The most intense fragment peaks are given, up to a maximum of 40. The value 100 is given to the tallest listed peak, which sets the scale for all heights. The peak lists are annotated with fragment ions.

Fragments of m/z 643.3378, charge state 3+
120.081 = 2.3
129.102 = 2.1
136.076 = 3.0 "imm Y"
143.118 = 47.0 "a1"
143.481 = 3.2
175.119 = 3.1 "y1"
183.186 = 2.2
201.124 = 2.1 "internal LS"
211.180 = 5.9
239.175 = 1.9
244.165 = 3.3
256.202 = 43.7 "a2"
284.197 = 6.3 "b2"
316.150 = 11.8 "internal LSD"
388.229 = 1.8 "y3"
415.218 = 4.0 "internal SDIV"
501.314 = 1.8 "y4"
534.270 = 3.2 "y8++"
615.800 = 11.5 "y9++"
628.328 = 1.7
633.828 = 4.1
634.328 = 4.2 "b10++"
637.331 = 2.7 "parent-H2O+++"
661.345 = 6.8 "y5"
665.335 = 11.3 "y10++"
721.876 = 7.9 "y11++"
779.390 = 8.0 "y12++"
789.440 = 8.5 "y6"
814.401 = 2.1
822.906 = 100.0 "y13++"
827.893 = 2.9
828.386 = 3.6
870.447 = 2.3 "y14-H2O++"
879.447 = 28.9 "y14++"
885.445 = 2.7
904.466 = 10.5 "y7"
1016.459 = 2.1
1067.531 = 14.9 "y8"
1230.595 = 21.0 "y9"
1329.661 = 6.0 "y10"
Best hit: [Carbamidomethyl]-LLSDIVYYDKC[Carbamidomethyl]LNVR
Conf.: 0.80

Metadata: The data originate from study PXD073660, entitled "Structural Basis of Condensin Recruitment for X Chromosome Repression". This one is from Caenorhabditis elegans. Experimental condition: treatment: BS3 cross-linking; dose: 0.5 mM BS3; extract: in-gel trypsin digest of cross-linked bands. Proteolysis was carried out with trypsin. Mass spectrometer: Orbitrap Ascend.